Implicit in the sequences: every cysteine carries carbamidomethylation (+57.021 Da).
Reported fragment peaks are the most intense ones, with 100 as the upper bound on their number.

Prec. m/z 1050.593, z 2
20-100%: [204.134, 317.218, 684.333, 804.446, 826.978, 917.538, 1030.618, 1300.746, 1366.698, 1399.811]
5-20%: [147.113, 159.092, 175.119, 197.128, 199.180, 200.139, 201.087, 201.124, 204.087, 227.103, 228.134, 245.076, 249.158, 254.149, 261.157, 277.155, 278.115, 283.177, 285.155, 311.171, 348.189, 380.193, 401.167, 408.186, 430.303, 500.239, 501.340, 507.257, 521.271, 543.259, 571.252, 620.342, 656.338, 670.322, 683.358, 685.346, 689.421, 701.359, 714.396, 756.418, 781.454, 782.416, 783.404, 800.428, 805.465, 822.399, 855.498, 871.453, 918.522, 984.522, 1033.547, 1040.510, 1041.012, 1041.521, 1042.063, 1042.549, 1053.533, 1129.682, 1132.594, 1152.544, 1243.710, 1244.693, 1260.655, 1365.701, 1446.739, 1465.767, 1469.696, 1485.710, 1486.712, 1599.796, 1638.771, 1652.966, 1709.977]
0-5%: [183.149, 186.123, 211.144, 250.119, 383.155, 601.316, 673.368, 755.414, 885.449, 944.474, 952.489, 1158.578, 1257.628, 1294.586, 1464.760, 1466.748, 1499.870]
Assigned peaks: 147.113 [y1 +K], 204.134 [y2 +G], 317.218 [y3 +I], 430.303 [y4 +I], 501.340 [y5 +A], 689.421 [y7 +ST], 804.446 [y8 +D], 917.538 [y9 +I], 1030.618 [y10 +L], 1129.682 [y11 +V], 1243.710 [y12 +N], 1300.746 [y13 +G], 1399.811 [y14 +V], 1652.966 [y17 +PGV], 826.978 [y17^2+], 1709.977 [y18 +G], 855.498 [y18^2+], 277.155 [b2 +LY], 701.359 [b7], 800.428 [b8 +V], 186.123 [y2-H2O], 683.358 [b7-H2O], 684.333 [b7-NH3], 782.416 [b8-H2O], 783.404 [b8-NH3], 1053.533 [b11-NH3], 249.158 [a2], 673.368 [a7], 1042.063 [p-NH3^2+], 250.119 [internal YN-CO], 254.149 [internal PGV], 278.115 [internal YN], 311.171 [internal GPGV]
Proposed peptides:
1. LYNGPGVVGNVLIDSTAIIGK | confident, 99%
Molecular formula: C95H158N24O29
Calculated mass: 2099.1627 Da
Matched intensity: 51%
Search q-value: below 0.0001
Stretches of unproven order: L1-Y2, P5-V7, S15-T16

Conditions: The origin of the sample is Nasonia vitripennis. The sample was digested using trypsin. Spectrometer: Q Exactive HF.